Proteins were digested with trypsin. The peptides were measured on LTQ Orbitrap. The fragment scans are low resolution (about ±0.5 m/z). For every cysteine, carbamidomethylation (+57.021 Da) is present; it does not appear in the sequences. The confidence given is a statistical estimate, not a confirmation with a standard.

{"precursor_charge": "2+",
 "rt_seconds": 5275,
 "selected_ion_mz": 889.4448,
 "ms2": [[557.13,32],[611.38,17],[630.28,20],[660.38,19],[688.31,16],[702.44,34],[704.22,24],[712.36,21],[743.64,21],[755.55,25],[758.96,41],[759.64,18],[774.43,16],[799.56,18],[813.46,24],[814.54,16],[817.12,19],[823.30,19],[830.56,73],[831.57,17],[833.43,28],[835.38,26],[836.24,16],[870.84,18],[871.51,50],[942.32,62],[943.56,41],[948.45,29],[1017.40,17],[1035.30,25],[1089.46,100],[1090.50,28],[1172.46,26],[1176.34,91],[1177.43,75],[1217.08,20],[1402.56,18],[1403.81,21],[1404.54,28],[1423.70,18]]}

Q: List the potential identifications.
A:
#1 DPYTEQTISLFQAMK[Label:13C(6)] [high]

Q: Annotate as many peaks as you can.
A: y5 630.28; y6 743.64; y7-NH3 813.46; y7-NH3+i 814.54; y7 830.56; y7+i 831.57; b7 835.38; b7+i 836.24; y8 943.56; b8 948.45; b9-H2O 1017.40; b9 1035.30; y10 1172.46; y12 1402.56; b12 1423.70

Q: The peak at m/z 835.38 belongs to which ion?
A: m/z 835.38 is due to b7, that is, the first 7 residues (DPYTEQT), charge 1+.

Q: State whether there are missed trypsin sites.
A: Missed cleavages: none.